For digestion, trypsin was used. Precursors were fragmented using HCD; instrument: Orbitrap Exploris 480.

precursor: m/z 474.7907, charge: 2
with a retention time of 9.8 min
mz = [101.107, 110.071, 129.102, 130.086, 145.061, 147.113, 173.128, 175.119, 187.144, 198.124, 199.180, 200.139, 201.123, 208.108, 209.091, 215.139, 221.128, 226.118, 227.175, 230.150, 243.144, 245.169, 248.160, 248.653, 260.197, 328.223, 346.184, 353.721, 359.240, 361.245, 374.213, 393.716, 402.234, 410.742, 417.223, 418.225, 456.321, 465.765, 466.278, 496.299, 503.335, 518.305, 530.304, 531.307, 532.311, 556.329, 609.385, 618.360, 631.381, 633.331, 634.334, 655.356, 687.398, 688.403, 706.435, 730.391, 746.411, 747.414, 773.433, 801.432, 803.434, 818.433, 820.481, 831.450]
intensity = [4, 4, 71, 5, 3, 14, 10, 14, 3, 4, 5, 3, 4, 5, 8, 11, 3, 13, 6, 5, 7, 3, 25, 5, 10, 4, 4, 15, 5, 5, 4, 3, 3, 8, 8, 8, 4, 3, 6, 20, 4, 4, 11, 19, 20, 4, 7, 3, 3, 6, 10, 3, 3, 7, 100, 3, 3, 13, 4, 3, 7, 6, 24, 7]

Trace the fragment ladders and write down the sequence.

The uncharged mass of the precursor at m/z 474.7907 (2+) is 947.567 Da.

Series: y; read from: C-terminus; start: water plus a proton (19.018):
y1 175.119: +156.101 = R
y3 359.240: +184.121 = a gap (could be A + L/I, in either order)
y4 496.299: +137.059 = H
y5 609.385: +113.086 = L/I
y6 706.435: +97.050 = P
y7 820.481: +114.046 = N
What is left from the last y ion to MH+: 128.09 = K

Reading, N- to C-terminus: KNPLH[gap 184.121]R (unresolved stretches are given as masses). L stands for leucine or isoleucine, which have the same mass.

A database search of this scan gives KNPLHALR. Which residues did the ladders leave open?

AL accounts for the 184.121 gap (calc. 184.121).
The peptide's calculated mass is 947.566 Da.

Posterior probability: 99%
Interpreted peaks: a1 = 101.107, Imm-H = 110.071, y1 = 175.119, b2-NH3 = 226.118, b2 = 243.144, y4++ = 248.653, y6++ = 353.721, y3 = 359.240, y7-NH3++ = 402.234, y7++ = 410.742, precursor-NH3++ = 466.278, y4 = 496.299, y5 = 609.385, y6 = 706.435, y7 = 820.481